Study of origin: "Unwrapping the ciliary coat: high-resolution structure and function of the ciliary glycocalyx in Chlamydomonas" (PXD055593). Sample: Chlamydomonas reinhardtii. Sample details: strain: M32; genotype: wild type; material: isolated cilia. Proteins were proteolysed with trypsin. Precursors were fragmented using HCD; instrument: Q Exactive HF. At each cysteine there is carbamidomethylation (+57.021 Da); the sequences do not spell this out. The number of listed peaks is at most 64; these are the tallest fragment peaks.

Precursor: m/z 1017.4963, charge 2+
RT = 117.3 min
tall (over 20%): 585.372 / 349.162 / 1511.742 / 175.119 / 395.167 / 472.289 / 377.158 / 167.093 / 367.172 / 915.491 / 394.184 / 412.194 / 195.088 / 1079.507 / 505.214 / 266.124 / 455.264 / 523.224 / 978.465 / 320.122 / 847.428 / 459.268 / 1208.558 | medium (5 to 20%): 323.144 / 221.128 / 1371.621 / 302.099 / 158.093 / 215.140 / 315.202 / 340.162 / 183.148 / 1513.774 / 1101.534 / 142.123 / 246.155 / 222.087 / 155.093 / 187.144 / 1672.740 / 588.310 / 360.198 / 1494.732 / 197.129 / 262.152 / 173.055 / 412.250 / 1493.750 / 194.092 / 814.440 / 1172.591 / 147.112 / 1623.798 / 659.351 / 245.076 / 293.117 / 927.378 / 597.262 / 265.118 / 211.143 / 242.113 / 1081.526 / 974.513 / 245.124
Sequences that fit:
1) EAGHQPNQAADTGGDIPLSR - 99%
Chemical formula: C83H132N28O32; Precursor mass error: +10.7 ppm; Matched intensity: 60%; Bond coverage: 9 of 19; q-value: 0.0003; Protein: Flagellar associated protein (CHLRE_14g614850v5, A0A2K3CXH6); Position in protein: 428-447; Organism: Chlamydomonas reinhardtii; Order not fixed by the main ion series: E1-H4, P6-Q8, A9-D11, G13-D15, P17-L18
Assignments: 585.372 y5 | 1511.742 y15 | 175.119 y1 | 395.167 b4 | 472.289 y4 | 377.158 b4-H2O | 167.093 int GH-CO | 367.172 a4 | 915.491 y9 | 394.184 int AGHQ | 195.088 int GH | 505.214 b5-H2O | 266.124 int HQ | 455.264 y4-NH3 | 523.224 b5 | 323.144 int GHQ | 158.093 y1-NH3 | 340.162 int QPN | 183.148 int IP-CO | 1494.732 y15-NH3 | 262.152 y2 | 173.055 int GD | 1493.750 y15-H2O | 814.440 y8 | 1172.591 y12 | 597.262 int PNQAAD | 211.143 int IP | 245.124 y2-NH3